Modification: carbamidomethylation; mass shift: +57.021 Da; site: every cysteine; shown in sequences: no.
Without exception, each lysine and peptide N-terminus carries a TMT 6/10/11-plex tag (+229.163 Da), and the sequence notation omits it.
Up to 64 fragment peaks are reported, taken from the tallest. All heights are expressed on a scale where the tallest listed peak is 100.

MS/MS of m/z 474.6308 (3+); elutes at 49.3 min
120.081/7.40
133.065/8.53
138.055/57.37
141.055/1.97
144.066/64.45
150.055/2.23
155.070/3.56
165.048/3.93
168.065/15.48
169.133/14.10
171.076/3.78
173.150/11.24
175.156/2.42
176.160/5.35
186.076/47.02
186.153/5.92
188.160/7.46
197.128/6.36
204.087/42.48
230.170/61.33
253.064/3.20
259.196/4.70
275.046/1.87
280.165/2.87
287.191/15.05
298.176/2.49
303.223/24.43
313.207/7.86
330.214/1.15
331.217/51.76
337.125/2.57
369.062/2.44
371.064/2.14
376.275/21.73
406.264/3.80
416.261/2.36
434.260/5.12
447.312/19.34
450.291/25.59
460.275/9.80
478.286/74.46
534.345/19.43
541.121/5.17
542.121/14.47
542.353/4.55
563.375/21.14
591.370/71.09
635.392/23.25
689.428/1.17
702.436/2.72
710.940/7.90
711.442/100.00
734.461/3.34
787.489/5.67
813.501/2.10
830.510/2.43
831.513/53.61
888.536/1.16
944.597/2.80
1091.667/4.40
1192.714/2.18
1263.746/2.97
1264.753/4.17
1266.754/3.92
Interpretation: TFIPVTSAK - high, 99%
Modified residues: only the fixed ones
Calculated mass: 1420.8695 Da
Mass error: +0.7 ppm
Explained intensity: 62%
Bonds covered: 8 of 8
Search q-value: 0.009
Taxon: Homo sapiens
Precursor neutral mass: 1420.871 Da
What each peak is:
120.081/7.40 "imm. F"
133.065/8.53 "?"
138.055/57.37 "?"
141.055/1.97 "?"
144.066/64.45 "?"
150.055/2.23 "?"
155.070/3.56 "?"
165.048/3.93 "?"
168.065/15.48 "?"
169.133/14.10 "internal PV-28"
171.076/3.78 "?"
173.150/11.24 "?"
175.156/2.42 "?"
176.160/5.35 "?"
186.076/47.02 "?"
186.153/5.92 "?"
188.160/7.46 "?"
197.128/6.36 "internal PV"
204.087/42.48 "?"
230.170/61.33 "tag ion"
253.064/3.20 "?"
259.196/4.70 "?"
275.046/1.87 "?"
280.165/2.87 "internal PVT-18"
287.191/15.05 "?"
298.176/2.49 "internal PVT"
303.223/24.43 "a1"
313.207/7.86 "?"
330.214/1.15 "?"
331.217/51.76 "b1"
337.125/2.57 "?"
369.062/2.44 "?"
371.064/2.14 "?"
376.275/21.73 "y1"
406.264/3.80 "?"
416.261/2.36 "y6(2+)"
434.260/5.12 "?"
447.312/19.34 "y2"
450.291/25.59 "a2"
460.275/9.80 "b2-18"
478.286/74.46 "b2"
534.345/19.43 "y3"
541.121/5.17 "?"
542.121/14.47 "?"
542.353/4.55 "?"
563.375/21.14 "a3"
591.370/71.09 "b3"
635.392/23.25 "y4"
689.428/1.17 "?"
702.436/2.72 "?"
710.940/7.90 "?"
711.442/100.00 "precursor(2+)"
734.461/3.34 "y5"
787.489/5.67 "b5"
813.501/2.10 "y6-18"
830.510/2.43 "?"
831.513/53.61 "y6"
888.536/1.16 "b6"
944.597/2.80 "y7"
1091.667/4.40 "y8"
1192.714/2.18 "?"
1263.746/2.97 "?"
1264.753/4.17 "?"
1266.754/3.92 "?"

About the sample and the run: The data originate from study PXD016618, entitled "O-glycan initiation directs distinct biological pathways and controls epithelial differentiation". The sample material stems from Homo sapiens. The protease used was trypsin.